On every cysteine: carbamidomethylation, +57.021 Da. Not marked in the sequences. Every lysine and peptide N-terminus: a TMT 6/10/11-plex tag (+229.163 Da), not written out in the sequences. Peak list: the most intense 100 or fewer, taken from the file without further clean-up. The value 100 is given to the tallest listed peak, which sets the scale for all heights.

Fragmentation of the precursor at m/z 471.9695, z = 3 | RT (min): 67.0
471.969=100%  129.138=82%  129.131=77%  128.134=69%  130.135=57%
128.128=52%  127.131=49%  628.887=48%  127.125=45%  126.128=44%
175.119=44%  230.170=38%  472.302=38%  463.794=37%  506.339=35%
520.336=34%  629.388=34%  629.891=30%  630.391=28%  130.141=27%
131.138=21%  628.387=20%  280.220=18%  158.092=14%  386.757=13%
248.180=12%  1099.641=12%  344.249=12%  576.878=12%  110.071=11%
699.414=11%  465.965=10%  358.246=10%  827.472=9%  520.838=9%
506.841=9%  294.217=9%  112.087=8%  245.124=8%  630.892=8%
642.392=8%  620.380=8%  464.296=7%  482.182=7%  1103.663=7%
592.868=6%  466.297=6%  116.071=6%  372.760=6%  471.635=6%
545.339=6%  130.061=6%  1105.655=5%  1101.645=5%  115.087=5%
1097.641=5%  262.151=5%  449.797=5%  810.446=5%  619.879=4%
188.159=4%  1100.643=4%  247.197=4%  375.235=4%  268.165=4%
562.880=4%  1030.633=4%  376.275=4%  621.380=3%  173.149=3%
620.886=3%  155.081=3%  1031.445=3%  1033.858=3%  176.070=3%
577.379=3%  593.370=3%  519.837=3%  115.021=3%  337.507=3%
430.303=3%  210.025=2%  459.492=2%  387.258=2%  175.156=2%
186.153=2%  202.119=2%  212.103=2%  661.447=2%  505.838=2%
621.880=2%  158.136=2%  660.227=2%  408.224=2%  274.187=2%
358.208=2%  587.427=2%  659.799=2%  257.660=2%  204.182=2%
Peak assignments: 175.119 is y1 +R, 262.151 is y2 +S, 375.235 is y3 +L, 545.339 is y5 +GL, 642.392 is y6 +P, 699.414 is y7 +G, 827.472 is y8 +Q, 587.427 is b1 +K, 294.217 is b1++, 358.246 is b2++ +Q, 386.757 is b3++ +G, 463.794 is b5++ +PG, 520.336 is b6++ +L, 576.878 is b7++ +L, 158.092 is y1-NH3, 245.124 is y2-NH3, 358.208 is y3-NH3, 810.446 is y8-NH3, 465.965 is p-H2O+++, 471.969 is p+++, 212.103 is int. GPG, 268.165 is int. PGL, 112.087 is imm R-NH3, 230.170 is intact tag, 126.128 is tag reporter, 127.125 is tag reporter, 127.131 is tag reporter, 128.128 is tag reporter, 128.134 is tag reporter, 129.131 is tag reporter, 129.138 is tag reporter, 130.135 is tag reporter, 130.141 is tag reporter, 131.138 is tag reporter, 387.258 is b3++ isotope, 464.296 is b5++ isotope, 466.297 is p-H2O+++ isotope, 472.302 is p+++ isotope, 520.838 is b6++ isotope, 577.379 is b7++ isotope
Sequence: KQGPGLLSR - 0.99
Molecular formula: C57[13C]8H114N16[15N]2O16 | Calculated mass: 1412.8869 Da | Cleavages seen: 8 of 8 | Protein: Sorting nexin-7 (Snx7, Q9CY18) | Position in protein: 156-164 | Organism: Mus musculus | Observed mass: 1412.887 Da | Order taken from the database: none

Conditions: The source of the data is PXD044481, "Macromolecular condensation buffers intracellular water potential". The sample comes from Mus musculus. The protease used was trypsin. Peptides were fragmented with HCD and the spectra were recorded on Q Exactive.